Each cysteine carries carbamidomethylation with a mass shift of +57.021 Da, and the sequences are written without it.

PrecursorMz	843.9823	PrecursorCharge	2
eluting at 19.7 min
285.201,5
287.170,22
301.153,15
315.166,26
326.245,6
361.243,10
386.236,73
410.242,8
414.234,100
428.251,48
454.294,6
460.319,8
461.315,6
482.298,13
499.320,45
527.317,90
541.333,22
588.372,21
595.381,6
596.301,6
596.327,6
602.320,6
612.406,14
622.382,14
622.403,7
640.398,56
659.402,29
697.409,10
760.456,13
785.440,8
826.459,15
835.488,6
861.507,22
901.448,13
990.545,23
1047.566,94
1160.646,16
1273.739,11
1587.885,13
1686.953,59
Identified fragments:
- 361.243: y3+
- 460.319: y4+
- 588.372: y6+
- 659.402: y7+
- 760.456: y8+
- 861.507: y9+
- 990.545: y10+
- 1047.566: y11+
- 1160.646: y12+
- 1273.739: y13+
- 1587.885: y17+
- 301.153: b4+
- 414.234: b5+
- 527.317: b6+
- 640.398: b7+
- 826.459: b9+
- 785.440: y17-H2O++
- 622.403: b7-H2O+
- 386.236: a5+
- 499.320: a6+
- 612.406: a7+
- 835.488: parent-NH3++
- 1686.953: parent+
- 315.166: int(SGGI)
Shortlist:
* VSGGIILGETTAGAVTLK [0.99]
Formula: C74H131N19O25
Monoisotopic mass: 1685.9564 Da
Share of listed intensity explained: 80%
Bonds covered: 12 of 17
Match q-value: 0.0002
Protein: Outer membrane autotransporter barrel domain protein (Amuc_0687, B2UPY9)
Location: 270-287
Organism: Akkermansia muciniphila
Termini: one end was not made by the enzyme

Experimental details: Source organism: Akkermansia muciniphila ATCC BAA-835. Recorded for this sample: strain: ATCC BAA-835; treatment: monoculture; medium: BHI base medium; material: cell pellet; time: 24 h. Cleavage enzyme: trypsin. The experiment used timsTOF Pro as its mass spectrometer.